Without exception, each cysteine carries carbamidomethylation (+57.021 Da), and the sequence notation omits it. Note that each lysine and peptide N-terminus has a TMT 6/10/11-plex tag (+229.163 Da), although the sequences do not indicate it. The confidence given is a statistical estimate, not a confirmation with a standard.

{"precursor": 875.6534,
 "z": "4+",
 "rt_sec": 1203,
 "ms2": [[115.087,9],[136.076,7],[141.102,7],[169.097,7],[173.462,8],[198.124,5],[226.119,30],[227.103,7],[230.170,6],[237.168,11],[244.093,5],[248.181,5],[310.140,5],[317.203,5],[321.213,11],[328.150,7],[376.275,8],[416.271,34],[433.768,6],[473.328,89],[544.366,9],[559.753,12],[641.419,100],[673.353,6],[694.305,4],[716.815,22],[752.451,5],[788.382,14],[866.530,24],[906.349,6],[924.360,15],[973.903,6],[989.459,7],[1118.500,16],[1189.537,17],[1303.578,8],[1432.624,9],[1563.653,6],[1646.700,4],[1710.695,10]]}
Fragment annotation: {"y1": 376.28, "y2": 473.33, "y2^2": 237.17, "y3": 544.37, "y4": 641.42, "y4^2": 321.21, "y6": 866.53, "y6^2": 433.77, "b1": 317.20, "b2": 416.27, "b4": 673.35, "b5": 788.38, "b7": 989.46, "b8": 1118.50, "b9": 1189.54, "b10": 1303.58, "b11": 1432.62, "b12": 1563.65, "b13": 1710.70, "y5-17": 752.45, "b13-64": 1646.70, "internal-PA-28": 141.10, "internal-PA": 169.10, "internal-PQ-28": 198.12, "internal-PQ": 226.12, "internal-PE": 227.10, "internal-NE": 244.09, "internal-PET-18": 310.14, "internal-PET": 328.15, "Y immonium": 136.08, "whole tag": 230.17}
Peptide matches:
#1 SVPCDSNEANEMM[Oxidation]PETSSGYSDPQPAPK: likely
#2 SVPCDSNEANEM[Oxidation]MPETSSGYSDPQPAPK: unlikely
Positional isomers that this scan does not fully resolve.
Measured neutral mass: 3498.584 Da

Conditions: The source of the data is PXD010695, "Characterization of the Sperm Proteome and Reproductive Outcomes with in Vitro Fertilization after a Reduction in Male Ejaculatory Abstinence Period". The biological source of the sample is Homo sapiens. Recorded for this sample: material: sperm from semen; clinical group: normal. The proteins were cleaved with trypsin. For these measurements the instrument was Orbitrap Fusion and fragmentation was done by HCD.